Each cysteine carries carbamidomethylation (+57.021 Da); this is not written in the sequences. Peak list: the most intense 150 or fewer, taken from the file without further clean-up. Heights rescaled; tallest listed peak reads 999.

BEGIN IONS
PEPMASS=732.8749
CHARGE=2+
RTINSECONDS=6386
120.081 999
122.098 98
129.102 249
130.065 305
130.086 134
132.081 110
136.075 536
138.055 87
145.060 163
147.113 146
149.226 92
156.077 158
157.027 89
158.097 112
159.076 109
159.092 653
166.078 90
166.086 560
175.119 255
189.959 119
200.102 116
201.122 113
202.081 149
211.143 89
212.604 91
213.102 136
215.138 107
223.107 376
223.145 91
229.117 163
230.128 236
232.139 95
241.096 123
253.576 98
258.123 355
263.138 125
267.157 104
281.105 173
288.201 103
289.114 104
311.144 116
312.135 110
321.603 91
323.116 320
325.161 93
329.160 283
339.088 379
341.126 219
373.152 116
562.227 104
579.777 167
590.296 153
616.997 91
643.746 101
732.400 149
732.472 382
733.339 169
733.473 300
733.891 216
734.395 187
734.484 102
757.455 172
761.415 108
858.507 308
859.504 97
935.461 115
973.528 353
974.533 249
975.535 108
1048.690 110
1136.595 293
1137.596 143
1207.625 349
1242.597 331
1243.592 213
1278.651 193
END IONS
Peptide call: WAAYDTGLELLGR
Estimated confidence: very strong, 99%
Chemical formula: C67H101N17O20 | Calculated mass: 1463.7409 Da | Precursor error: -3.8 ppm | Share of listed intensity explained: 31% | Bond coverage: 8 of 12 | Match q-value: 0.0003 | Measured neutral mass: 1463.735 Da
Peak identities:
immonium W: 159.092
immonium Y: 136.075
b2: 258.123
y9: 973.528
y11: 1207.625
y8: 858.507
y10: 1136.595
b3: 329.160
y1: 175.119
y9 13C: 974.533
a2: 230.128
y12: 1278.651
y7: 757.455
y10 13C: 1137.596
y9 13C2: 975.535
y8 13C: 859.504
y2: 232.139

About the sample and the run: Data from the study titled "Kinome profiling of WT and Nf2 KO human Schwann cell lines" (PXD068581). Organism of origin: Homo sapiens. Sample details: strain: hTERT ipn02.3 2lambda Schwann cell line; material: cultured Schwann cells; genotype: NF2 knockout; clone: NF2 knockout clone 3; medium: DMEM with 10% fetal bovine serum; extract: multiplexed kinase inhibitor bead (MIB) enrichment. Protease used: trypsin. For these measurements the instrument was Q Exactive HF and fragmentation was done by HCD.